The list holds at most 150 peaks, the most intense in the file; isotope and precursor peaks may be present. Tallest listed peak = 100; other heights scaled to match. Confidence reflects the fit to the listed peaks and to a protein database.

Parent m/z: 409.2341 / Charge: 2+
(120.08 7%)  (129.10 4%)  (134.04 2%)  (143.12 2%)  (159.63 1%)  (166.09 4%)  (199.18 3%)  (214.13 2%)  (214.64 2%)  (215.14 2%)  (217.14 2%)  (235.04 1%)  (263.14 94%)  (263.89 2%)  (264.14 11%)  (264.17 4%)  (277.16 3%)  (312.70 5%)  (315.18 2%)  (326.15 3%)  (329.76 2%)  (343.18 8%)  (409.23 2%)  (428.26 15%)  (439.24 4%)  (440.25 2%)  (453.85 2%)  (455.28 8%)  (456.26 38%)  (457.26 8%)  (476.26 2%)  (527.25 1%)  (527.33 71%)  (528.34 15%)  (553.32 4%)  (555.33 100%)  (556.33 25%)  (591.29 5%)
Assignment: GREIVPF (prob. 98%)
Mods: none; Molecular formula: C38H60N10O10; Theoretical neutral mass: 816.4494 Da; Precursor mass error: +5.2 ppm; Cleavages seen: 5 of 6; Protein: Nicotinamidase/pyrazinamidase (SAMN02745219_00961, A0A1M6DL03); Neutral mass: 816.454 Da; Cleavage: one end was not made by the enzyme; Order taken from the database: G1-R2
Assignments: 555.33 b5 | 263.14 y2 | 527.33 a5 | 456.26 b4 | 556.33 b5 isotope | 428.26 a4 | 528.34 a5 isotope | 264.14 y2 isotope | 457.26 b4 isotope | 343.18 b3 | 120.08 imm. F | 439.24 b4-NH3 | 166.09 y1 | 326.15 b3-NH3 | 214.13 b2 | 315.18 a3 | 409.23 parent^2+

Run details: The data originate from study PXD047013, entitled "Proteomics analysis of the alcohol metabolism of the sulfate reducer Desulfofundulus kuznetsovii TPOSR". Sample organism: Desulfofundulus sp. TPOSR. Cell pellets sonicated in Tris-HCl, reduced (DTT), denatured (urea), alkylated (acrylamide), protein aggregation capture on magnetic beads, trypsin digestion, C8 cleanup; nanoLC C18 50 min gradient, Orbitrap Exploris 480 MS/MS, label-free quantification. Sample conditions: strain: TPOSR (DSM 110707); genome: GCF_011393055.1; material: cells; treatment: methanol (20 mM) as electron donor; time: mid-exponential phase. Proteins were subjected to digestion with trypsin. Data were collected with HCD fragmentation on Orbitrap Exploris 480.